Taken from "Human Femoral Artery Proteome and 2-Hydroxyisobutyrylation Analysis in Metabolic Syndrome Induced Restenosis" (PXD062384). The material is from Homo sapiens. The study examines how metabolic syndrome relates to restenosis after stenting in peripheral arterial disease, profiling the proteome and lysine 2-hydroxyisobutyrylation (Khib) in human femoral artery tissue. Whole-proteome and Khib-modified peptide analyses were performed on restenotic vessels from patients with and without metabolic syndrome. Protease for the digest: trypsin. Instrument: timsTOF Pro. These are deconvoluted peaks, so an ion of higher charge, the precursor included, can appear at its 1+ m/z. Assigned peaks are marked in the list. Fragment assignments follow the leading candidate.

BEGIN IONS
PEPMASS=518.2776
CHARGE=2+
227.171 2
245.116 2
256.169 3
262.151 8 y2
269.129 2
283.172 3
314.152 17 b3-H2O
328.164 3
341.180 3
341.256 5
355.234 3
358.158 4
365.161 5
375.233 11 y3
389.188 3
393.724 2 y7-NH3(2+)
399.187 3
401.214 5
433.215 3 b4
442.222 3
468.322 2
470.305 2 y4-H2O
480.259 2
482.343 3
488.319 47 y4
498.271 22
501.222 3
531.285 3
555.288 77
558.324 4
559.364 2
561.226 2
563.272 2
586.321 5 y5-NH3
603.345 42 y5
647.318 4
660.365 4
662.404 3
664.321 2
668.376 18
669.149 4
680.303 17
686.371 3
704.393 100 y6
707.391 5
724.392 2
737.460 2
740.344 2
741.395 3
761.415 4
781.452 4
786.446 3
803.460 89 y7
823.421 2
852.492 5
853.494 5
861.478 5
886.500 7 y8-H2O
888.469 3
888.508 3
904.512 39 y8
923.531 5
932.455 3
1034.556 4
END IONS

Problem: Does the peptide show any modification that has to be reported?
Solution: Yes, namely deamidation on N5.

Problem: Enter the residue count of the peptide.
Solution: Residue count: 9.

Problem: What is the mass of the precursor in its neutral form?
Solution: 1034.541 Da, which is the difference m/z − 1.00728 multiplied by 2.

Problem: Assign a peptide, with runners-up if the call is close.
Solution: {"MTVTN[Deamidated]LLSR": "confident"}

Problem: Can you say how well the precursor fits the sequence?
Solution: The mass error is -2.3 ppm, as the calculated m/z is 518.2788.

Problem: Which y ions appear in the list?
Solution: y2, y3, y4, y5, y6, y7 and y8.